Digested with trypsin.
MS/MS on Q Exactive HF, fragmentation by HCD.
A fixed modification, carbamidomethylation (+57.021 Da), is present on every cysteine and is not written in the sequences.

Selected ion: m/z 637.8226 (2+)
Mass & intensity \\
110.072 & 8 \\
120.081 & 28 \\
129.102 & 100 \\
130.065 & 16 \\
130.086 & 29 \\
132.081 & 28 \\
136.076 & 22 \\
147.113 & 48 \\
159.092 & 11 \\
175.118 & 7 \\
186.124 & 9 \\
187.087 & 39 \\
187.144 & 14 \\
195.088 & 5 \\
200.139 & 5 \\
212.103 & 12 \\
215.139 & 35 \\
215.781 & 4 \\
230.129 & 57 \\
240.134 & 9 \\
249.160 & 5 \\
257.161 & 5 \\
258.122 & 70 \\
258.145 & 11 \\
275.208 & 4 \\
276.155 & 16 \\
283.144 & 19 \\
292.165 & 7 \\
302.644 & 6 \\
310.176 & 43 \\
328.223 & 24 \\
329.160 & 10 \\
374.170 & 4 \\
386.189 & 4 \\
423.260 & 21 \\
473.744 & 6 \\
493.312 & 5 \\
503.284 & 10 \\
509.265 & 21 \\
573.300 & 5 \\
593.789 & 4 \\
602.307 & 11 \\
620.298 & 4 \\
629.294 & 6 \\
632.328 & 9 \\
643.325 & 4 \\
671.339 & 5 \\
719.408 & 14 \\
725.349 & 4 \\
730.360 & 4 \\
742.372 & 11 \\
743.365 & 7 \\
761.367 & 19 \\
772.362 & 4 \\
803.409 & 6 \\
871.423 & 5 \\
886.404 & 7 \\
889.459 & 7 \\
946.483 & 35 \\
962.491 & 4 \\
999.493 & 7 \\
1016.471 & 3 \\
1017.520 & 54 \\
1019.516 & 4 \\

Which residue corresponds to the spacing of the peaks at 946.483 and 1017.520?
For a gap of 71.037, the match is alanine (A), with residue mass 71.037.

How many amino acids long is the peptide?
Peptide length = 11 residues.

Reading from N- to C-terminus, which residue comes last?
That is lysine (K).

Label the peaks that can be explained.
y1+ +K = 147.11, y2+ +E = 276.16, y4+ +NI = 503.28, y5+ +E = 632.33, y6+ +E = 761.37, y7+ +K = 889.46, y8+ +G = 946.48, y8++ = 473.74, y9+ +A = 1017.52, y9++ = 509.27, y10++ +W = 602.31, b2+ +AW = 258.12, b3+ +A = 329.16, b6+ +GKE = 643.33, b7+ +E = 772.36, b8+ +N = 886.40, b9+ +I = 999.49, y1-H2O+ = 129.10, y1-NH3+ = 130.09, y2-H2O+ = 258.15, y6-H2O+ = 743.37, y10-NH3++ = 593.79, a2+ = 230.13, int(GK) = 186.12, int(AGK) = 257.16, imm(W) = 159.09

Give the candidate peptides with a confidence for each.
{"AWAGKEENIEK": "confident"}